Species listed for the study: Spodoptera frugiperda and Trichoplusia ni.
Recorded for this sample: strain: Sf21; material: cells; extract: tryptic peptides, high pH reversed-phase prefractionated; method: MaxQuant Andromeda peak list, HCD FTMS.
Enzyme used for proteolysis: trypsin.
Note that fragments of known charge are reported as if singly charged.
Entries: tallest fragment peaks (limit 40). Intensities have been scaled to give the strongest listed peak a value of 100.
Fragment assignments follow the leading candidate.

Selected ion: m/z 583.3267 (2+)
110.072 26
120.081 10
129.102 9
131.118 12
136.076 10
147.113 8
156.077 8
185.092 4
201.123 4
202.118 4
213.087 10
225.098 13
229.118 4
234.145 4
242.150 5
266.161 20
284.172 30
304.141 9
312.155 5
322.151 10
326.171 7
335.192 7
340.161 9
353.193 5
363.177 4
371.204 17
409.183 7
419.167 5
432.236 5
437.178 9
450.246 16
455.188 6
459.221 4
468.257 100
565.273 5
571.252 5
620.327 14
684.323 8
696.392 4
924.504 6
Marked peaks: 147.113 -> y1 +K | 234.145 -> y2 +S | 335.192 -> y3 +T | 696.392 -> y6 +TFL | 924.504 -> y8 +DL | 242.150 -> b2 +LQ | 129.102 -> y1-H2O | 120.081 -> F immonium
Rank 1: LQDLTFLTSK (high)
Modified residues: none | Chemical formula: C53H88N12O17 | Monoisotopic mass: 1164.6390 Da | Bonds covered: 5 of 9 | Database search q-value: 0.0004 | Observed mass: 1164.639 Da